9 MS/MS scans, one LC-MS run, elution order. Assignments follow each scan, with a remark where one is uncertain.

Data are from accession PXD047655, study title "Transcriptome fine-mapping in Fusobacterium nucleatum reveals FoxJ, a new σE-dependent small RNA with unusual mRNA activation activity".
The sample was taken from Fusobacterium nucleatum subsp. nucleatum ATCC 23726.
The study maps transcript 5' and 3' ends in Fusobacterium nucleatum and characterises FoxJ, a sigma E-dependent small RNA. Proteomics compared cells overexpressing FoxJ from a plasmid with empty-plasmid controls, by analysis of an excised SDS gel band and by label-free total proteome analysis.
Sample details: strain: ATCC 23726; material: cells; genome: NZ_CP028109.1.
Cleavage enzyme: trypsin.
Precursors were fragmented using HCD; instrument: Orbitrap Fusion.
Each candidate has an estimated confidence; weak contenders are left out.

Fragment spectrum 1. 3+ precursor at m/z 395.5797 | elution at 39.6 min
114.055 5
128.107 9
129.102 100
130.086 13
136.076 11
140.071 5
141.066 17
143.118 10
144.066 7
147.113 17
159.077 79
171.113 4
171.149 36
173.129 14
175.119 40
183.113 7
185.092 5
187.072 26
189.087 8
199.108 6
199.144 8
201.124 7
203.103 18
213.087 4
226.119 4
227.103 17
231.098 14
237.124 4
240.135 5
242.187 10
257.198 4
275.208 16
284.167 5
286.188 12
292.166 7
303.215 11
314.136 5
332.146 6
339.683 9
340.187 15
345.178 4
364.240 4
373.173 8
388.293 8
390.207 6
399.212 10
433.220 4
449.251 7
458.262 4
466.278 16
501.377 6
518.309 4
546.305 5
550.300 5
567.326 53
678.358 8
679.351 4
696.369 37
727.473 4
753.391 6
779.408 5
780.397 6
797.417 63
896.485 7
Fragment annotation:
y1: 147.11
y2: 275.21
y3: 388.29
y4: 501.38
y6: 727.47
y6++: 364.24
b2: 242.19
b4: 458.26
y1-H2O: 129.10
y1-NH3: 130.09
y2-H2O: 257.20
b3-NH3: 340.19
Putative IDs:
1) LKDTPEIIKK	90%
Chemical formula: C54H97N13O16
Theoretical neutral mass: 1183.7176 Da
Bonds covered: 6 of 9
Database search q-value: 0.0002
Source protein: Metal-dependent carboxypeptidase (taq, D5RE17)
Measured neutral mass: 1183.717 Da
Likely also present: DAVVTETYKR (3+), giving y1 175.12, b2 187.07, y2 303.22, y3 466.28, y4 567.33, y5 696.37, y6 797.42, y7 896.49

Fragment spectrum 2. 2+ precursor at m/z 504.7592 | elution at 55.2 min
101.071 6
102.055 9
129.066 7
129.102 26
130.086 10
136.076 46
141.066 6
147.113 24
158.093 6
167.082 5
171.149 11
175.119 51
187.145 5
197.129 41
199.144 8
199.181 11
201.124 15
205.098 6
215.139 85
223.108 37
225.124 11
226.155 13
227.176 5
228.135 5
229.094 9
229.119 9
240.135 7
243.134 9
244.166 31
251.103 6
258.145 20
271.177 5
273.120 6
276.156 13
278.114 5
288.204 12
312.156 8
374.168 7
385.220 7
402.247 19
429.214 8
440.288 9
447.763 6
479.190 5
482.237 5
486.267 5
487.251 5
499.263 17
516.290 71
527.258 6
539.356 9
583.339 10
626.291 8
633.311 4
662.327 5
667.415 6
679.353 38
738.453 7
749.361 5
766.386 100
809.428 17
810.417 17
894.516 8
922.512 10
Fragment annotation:
y1: 175.12
y2: 288.20
y3: 402.25
y4: 516.29
y5: 679.35
y6: 766.39
b2: 243.13
y1-NH3: 158.09
y2-NH3: 271.18
y3-NH3: 385.22
y4-NH3: 499.26
y5-NH3: 662.33
y6-NH3: 749.36
b2-H2O: 225.12
b3-H2O: 312.16
a1: 102.06
a2: 215.14
int LS: 201.12
int SY-CO: 223.11
int NI: 228.14
int NN: 229.09
int SY: 251.10
int YN: 278.11
int SYNN: 479.19
Imm-Y: 136.08
Putative IDs:
1) ELSYNNIR	99%
Chemical formula: C43H69N13O15
Theoretical neutral mass: 1007.5036 Da
Bonds covered: 6 of 7
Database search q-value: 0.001
Source protein: Bifunctional purine biosynthesis protein PurH (purH, Q8REV6)
Measured neutral mass: 1007.504 Da
Likely also present: KPTIVQAIPNRKPSEIPK (4+), giving y1 147.11, b2 226.16, y2 244.17, b4 440.29, b5 539.36, b6 667.42, b7 738.45

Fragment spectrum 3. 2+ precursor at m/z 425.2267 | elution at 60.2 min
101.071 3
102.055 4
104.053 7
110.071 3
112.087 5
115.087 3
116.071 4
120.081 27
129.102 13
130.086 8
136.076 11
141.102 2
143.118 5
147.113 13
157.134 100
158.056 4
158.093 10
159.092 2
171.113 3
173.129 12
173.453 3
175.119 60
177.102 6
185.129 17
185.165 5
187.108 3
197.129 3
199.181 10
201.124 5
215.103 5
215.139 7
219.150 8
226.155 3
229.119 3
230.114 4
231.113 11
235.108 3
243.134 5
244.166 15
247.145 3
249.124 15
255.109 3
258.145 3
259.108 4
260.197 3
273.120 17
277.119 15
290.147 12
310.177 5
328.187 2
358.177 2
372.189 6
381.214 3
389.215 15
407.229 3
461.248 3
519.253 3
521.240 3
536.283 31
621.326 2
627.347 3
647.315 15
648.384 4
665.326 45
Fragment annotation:
y1: 175.12
y2: 290.15
y3: 389.22
y4: 536.28
y5: 665.33
b2: 185.13
y1-NH3: 158.09
y2-NH3: 273.12
y3-NH3: 372.19
y4-NH3: 519.25
y5-H2O: 647.32
a2: 157.13
int VD-CO: 187.11
int VD: 215.10
int IE-CO: 215.14
int FV-CO: 219.15
int IE: 243.13
int FV: 247.15
int EF-CO: 249.12
int EF-H2O: 259.11
int EF: 277.12
Imm-E: 102.06
Imm-R-NH3: 112.09
Imm-F: 120.08
Putative IDs:
1) AIEFVDR	99%
Chemical formula: C38H60N10O12
Theoretical neutral mass: 848.4392 Da
Bonds covered: 5 of 6
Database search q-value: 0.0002
Source protein: 5-oxoprolinase subunit A (pxpA, Q8RG75)
Measured neutral mass: 848.439 Da

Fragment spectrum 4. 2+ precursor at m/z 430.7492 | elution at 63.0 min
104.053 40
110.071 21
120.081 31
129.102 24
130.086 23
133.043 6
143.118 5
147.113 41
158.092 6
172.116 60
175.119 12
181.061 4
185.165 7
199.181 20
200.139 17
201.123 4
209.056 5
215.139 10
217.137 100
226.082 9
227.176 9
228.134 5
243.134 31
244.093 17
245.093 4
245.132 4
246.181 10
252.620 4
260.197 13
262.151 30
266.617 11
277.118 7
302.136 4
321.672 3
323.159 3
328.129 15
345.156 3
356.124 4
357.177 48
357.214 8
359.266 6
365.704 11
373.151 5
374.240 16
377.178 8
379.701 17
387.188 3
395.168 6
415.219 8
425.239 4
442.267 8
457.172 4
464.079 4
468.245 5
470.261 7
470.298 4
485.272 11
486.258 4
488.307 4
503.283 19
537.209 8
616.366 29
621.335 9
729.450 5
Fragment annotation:
y1: 147.11
y2: 260.20
y3: 374.24
y4: 503.28
y5: 616.37
y6: 729.45
b2: 245.13
y1-H2O: 129.10
y1-NH3: 130.09
y3-NH3: 357.21
y4-H2O: 485.27
y4-NH3: 486.26
a2: 217.14
int IEN: 357.18
int IIEN: 470.26
Imm-M: 104.05
Putative IDs:
1) MIIENIK	98%
Chemical formula: C38H69N9O11S
Theoretical neutral mass: 859.4837 Da
Bonds covered: 6 of 6
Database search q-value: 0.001
Source protein: Nitroreductase family protein (HMPREF0397_0979, D5RCP4)
Measured neutral mass: 859.484 Da

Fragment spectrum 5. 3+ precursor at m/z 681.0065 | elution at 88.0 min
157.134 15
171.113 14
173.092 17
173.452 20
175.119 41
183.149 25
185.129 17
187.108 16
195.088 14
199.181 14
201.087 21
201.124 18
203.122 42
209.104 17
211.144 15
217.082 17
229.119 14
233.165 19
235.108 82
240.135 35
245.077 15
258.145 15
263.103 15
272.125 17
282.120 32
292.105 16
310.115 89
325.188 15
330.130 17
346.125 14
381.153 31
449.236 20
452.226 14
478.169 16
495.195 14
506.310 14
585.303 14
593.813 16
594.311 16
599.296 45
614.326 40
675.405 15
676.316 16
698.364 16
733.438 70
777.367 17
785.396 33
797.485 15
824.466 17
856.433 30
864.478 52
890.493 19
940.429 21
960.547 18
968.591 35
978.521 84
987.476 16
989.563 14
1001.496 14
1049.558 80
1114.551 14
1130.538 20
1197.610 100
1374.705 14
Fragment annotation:
y1: 175.12
y3: 452.23
y4: 599.30
y5: 698.36
y6: 785.40
y7: 856.43
y8: 987.48
y10: 1197.61
b2: 201.09
b3: 272.13
a2: 173.09
int ASV-H2O: 240.14
int ASV: 258.15
int ESE: 346.13
Putative IDs:
1) EAAVESEKPLMASVFYNR	50%
2) EAAVESEKPIMASVFYNR	50%
Leucine and isoleucine cannot be told apart here.
Measured neutral mass: 2039.998 Da
Likely also present: DGHANMGGILAFR (2+), giving b3 310.12, b4 381.15, b5 495.20, y4 506.31, y7 733.44, y8 864.48, y9 978.52, y10 1049.56

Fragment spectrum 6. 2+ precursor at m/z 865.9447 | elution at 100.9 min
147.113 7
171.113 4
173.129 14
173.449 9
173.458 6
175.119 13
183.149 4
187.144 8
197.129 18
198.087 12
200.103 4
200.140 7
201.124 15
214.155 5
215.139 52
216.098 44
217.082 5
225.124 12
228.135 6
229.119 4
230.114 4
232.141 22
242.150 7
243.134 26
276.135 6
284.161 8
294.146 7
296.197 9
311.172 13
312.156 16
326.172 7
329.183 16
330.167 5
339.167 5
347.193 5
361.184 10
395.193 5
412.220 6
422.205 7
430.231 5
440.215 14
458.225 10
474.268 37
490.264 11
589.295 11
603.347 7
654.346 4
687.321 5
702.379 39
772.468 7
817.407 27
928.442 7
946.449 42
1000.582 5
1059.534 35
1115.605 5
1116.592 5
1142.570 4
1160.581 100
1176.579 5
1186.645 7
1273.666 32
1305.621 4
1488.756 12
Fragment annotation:
y1: 175.12
y2: 232.14
y3: 361.18
y4: 474.27
y5: 589.30
y6: 702.38
y7: 817.41
y8: 946.45
y9: 1059.53
y10: 1160.58
y11: 1273.67
y13: 1488.76
b2: 243.13
b3: 330.17
b4: 458.23
y8-H2O: 928.44
y10-H2O: 1142.57
b2-H2O: 225.12
b3-H2O: 312.16
b4-H2O: 440.22
b6-H2O: 654.35
a2: 215.14
a4: 430.23
int IS-CO: 173.13
int SQ-H2O: 198.09
int IS: 201.12
int QI-CO: 214.16
int SQ: 216.10
int DL: 229.12
int QI: 242.15
int ISQ-H2O: 311.17
int ISQ: 329.18
Putative IDs:
1) EISQITLEDLDIEGR	99%
Chemical formula: C73H123N19O29
Theoretical neutral mass: 1729.8734 Da
Bonds covered: 13 of 14
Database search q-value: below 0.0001
Source protein: DUF2194 domain-containing protein (HMPREF0397_0704, D5RBW9)
Measured neutral mass: 1729.875 Da

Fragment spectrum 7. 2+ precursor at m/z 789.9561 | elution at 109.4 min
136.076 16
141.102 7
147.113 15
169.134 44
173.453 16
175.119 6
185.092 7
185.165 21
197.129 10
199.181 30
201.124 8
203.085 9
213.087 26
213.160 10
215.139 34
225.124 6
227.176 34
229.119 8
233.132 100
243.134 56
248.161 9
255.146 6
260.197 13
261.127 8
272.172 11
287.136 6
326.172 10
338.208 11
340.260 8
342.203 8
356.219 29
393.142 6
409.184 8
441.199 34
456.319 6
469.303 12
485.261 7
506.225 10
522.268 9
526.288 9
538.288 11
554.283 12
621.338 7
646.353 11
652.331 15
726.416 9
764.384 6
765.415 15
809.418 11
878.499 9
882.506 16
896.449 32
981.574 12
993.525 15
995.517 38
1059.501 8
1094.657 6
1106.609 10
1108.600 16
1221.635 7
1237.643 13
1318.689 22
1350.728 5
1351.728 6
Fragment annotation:
y1: 147.11
y2: 248.16
y6: 726.42
y8: 882.51
y9: 981.57
y10: 1094.66
b2: 243.13
b3: 356.22
b4: 485.26
y4-H2O: 456.32
b2-H2O: 225.12
b3-H2O: 338.21
a2: 215.14
int ELV: 342.20
int GVHD: 409.18
int ILEL: 469.30
Putative IDs:
1) EILELVGVHDILTK	99%
Chemical formula: C72H123N17O22
Theoretical neutral mass: 1577.9029 Da
Bonds covered: 8 of 13
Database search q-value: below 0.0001
Source protein: Small ribosomal subunit protein uS5 (rpsE, Q8RIH3)
Measured neutral mass: 1577.898 Da
Likely also present: M(ox)IPDIDILNYDIK (2+), giving y2 260.20, b2 261.13, y4 538.29, y5 652.33, y6 765.42, y7 878.50, y8 993.53, y9 1106.61, y10 1221.64, y11 1318.69

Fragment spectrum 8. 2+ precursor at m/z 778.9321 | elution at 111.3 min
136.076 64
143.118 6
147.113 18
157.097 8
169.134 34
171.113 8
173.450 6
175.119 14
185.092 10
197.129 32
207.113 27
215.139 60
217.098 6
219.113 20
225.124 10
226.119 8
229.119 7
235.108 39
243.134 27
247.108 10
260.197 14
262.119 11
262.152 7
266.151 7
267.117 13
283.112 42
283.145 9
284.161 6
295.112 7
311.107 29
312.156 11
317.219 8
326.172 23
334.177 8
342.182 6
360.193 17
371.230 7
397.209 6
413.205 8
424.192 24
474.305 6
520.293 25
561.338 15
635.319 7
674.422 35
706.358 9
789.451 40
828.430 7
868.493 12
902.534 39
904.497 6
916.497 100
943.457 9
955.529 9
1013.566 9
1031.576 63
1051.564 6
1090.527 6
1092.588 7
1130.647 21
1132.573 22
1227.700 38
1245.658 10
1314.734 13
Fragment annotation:
y1: 175.12
y2: 262.15
y4: 474.31
y5: 561.34
y6: 674.42
y7: 789.45
y8: 902.53
y9: 1031.58
y10: 1130.65
y11: 1227.70
y12: 1314.73
b2: 243.13
y9-H2O: 1013.57
b2-H2O: 225.12
b3-H2O: 312.16
a2: 215.14
int SPV-H2O: 266.15
int SPV: 284.16
int PVE: 326.17
int SPVE: 413.21
Putative IDs:
1) ELSPVEIDLSLVSR	99%
Chemical formula: C68H117N17O24
Theoretical neutral mass: 1555.8457 Da
Bonds covered: 11 of 13
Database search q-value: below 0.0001
Source protein: Tetratricopeptide repeat protein (HMPREF0397_1350, D5RDR5)
Measured neutral mass: 1555.850 Da
Likely also present: M(ox)YLTDPIADMLTR (2+), giving b2 311.11, b3 424.19, y4 520.29, y5 635.32, y6 706.36, y8 916.50, y10 1132.57, y11 1245.66

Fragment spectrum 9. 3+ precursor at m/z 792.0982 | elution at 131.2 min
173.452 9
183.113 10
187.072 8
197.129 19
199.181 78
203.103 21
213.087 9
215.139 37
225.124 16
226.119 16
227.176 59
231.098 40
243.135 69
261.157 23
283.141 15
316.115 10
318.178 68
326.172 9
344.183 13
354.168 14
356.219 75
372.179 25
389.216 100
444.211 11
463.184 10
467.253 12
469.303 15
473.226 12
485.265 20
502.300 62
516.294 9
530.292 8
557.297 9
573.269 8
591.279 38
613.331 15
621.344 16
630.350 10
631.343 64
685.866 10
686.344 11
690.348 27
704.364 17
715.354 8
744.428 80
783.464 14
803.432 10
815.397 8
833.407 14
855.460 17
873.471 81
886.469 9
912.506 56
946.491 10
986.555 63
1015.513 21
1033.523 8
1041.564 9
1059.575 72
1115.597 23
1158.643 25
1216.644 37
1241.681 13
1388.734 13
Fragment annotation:
y2: 261.16
y3: 318.18
y4: 389.22
y5: 502.30
y6: 631.34
y7: 744.43
y8: 873.47
y9: 986.56
y10: 1115.60
y11: 1216.64
b2: 227.18
b3: 356.22
b4: 469.30
b7: 783.46
b8: 912.51
b9: 1059.58
b9++: 530.29
b10: 1158.64
b11++: 630.35
b12: 1388.73
y6-H2O: 613.33
y8-H2O: 855.46
b9-H2O: 1041.56
b11-H2O: 1241.68
b11-H2O++: 621.34
b12-H2O++: 685.87
a2: 199.18
int GE: 187.07
int TE-CO: 203.10
int TE-H2O: 213.09
int LE-CO: 215.14
int LE-H2O: 225.12
int TE: 231.10
int LE: 243.14
int GEE: 316.12
int TEL-H2O: 326.17
int TEL: 344.18
int ELE-H2O: 354.17
int ELE: 372.18
int KGEE: 444.21
int GEEF: 463.18
int TELE: 473.23
int ELEL: 485.27
Putative IDs:
1) LLEIKGEEFVTELELEIAGNK	99%
Chemical formula: C107H176N24O36
Theoretical neutral mass: 2373.2679 Da
Bonds covered: 16 of 20
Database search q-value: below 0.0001
Source protein: Pyridine nucleotide-disulfide oxidoreductase (trxB2, D5RD10)
Measured neutral mass: 2373.273 Da